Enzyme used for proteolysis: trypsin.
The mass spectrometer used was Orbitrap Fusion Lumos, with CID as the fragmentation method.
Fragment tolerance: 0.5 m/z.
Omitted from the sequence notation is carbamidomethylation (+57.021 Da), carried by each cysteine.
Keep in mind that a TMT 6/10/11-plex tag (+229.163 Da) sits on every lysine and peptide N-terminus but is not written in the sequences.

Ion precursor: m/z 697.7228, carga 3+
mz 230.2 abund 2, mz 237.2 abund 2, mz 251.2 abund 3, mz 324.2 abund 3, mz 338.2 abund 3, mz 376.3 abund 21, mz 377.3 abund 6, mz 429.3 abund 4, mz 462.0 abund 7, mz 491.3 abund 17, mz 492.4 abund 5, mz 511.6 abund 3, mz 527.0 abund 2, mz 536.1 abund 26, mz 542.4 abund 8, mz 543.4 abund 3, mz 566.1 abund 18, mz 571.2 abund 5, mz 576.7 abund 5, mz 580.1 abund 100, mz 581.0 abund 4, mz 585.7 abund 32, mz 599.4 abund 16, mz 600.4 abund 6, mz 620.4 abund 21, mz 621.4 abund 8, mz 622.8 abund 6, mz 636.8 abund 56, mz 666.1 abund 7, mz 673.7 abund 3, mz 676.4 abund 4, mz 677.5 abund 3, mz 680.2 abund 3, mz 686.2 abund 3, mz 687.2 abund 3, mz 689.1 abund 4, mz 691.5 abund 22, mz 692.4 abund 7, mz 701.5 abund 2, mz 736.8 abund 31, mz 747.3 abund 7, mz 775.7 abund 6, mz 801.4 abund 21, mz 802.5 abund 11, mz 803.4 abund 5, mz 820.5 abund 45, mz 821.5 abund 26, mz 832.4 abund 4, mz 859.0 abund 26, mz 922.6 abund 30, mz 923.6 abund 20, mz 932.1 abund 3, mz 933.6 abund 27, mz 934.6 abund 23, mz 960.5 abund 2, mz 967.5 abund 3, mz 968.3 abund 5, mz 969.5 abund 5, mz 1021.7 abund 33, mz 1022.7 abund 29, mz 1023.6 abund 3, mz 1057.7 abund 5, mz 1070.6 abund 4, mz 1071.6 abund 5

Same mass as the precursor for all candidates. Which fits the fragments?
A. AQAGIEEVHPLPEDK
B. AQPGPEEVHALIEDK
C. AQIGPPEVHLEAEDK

AQIGPPEVHLEAEDK (C). b and y ions matched to peaks: 7 for A, 8 for B and 21 for C.

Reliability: firm
Ion assignments: 376.3 is y1, 377.3 is y1 iso1, 429.3 is b2, 462.0 is b7++, 491.3 is y2, 492.4 is y2 iso1, 536.1 is y7++, 542.4 is b3, 543.4 is b3 iso1, 580.1 is b9++, 585.7 is y8++, 599.4 is b4, 600.4 is b4 iso1, 620.4 is y3, 621.4 is y3 iso1, 636.8 is b10++, 691.5 is y4, 692.4 is y4 iso1, 736.8 is b12++, 801.4 is b13++, 820.5 is y5, 821.5 is y5 iso1, 922.6 is b7, 923.6 is b7 iso1, 933.6 is y6, 1021.7 is b8, 1070.6 is y7